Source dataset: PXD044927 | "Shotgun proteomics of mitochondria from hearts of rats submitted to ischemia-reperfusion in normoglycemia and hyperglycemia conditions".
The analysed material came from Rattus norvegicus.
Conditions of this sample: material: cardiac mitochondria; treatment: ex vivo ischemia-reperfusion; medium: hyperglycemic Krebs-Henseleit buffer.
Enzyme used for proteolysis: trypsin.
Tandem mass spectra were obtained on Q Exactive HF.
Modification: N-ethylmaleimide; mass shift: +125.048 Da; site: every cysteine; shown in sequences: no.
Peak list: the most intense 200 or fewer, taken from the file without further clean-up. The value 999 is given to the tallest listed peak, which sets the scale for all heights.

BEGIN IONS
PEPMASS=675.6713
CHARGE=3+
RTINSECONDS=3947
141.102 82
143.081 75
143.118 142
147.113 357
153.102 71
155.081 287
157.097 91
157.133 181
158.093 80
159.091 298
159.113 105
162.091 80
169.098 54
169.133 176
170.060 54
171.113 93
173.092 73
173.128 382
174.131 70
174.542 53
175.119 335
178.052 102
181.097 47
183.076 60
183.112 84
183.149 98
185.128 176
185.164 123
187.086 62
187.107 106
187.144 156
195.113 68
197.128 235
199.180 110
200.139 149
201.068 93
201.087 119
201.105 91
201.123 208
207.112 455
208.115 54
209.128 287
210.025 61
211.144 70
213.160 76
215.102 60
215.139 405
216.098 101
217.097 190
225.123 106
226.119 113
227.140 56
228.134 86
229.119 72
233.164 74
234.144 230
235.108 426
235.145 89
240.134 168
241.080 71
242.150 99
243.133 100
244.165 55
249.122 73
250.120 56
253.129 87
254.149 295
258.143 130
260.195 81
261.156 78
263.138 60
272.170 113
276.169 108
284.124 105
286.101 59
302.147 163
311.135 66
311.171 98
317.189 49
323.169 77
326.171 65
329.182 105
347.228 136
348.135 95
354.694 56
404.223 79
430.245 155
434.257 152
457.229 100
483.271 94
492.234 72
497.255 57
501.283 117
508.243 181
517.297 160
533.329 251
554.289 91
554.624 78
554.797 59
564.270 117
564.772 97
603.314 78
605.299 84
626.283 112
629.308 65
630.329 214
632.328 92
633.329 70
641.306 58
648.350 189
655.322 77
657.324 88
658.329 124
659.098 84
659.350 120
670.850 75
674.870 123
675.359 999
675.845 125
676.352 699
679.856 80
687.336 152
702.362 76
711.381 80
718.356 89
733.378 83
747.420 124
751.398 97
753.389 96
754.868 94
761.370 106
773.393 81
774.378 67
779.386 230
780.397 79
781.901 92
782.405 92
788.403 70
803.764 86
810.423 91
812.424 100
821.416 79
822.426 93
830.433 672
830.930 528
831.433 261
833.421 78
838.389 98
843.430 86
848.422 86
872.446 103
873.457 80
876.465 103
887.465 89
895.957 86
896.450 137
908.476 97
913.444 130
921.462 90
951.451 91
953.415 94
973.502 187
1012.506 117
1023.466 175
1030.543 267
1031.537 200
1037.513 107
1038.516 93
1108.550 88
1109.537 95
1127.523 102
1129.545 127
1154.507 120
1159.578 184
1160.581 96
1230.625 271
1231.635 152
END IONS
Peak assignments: 147.113 is y1 +K, 234.144 is y2 +S, 347.228 is y3 +L, 434.257 is y4 +S, 533.329 is y5 +V, 648.350 is y6 +D, 747.420 is y7 +V, 876.465 is y8 +E, 973.502 is y9 +P, 1030.543 is y10 +G, 1159.578 is y11 +E, 1230.625 is y12 +A, 679.856 is y13^2 +K, 753.389 is y14^2 +F, 781.901 is y15^2 +G, 830.433 is y16^2 +P, 895.957 is y17^2 +M, 235.108 is b2 +FS, 896.450 is b17^2, 670.850 is y13-H2O^2, 773.393 is y15-NH3^2, 821.416 is y16-H2O^2, 217.097 is b2-H2O, 348.135 is b3-H2O, 848.422 is b8-H2O, 207.112 is a2, 284.124 is EGP internal, 302.147 is PGF internal, 311.171 is KAE-H2O internal, 326.171 is PEV internal, 329.182 is KAE internal, 430.245 is PGFK internal, 501.283 is PGFKA internal, 208.115 is a2+i, 235.145 is y2+i, 782.405 is y15^2+i, 830.930 is y16^2+i, 831.433 is y16^2+2i, 1031.537 is y10+i, 1160.581 is y11+i, 1231.635 is y12+i
Best candidate: FSMPGFKAEGPEVDVSLSK
Estimated confidence: confident
Molecular formula: C91H141N21O29S
Monoisotopic mass: 2023.9925 Da
Matched intensity: 31%
Bond coverage: 17 of 18
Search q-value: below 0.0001
Species: Rattus norvegicus
Neutral mass: 2023.992 Da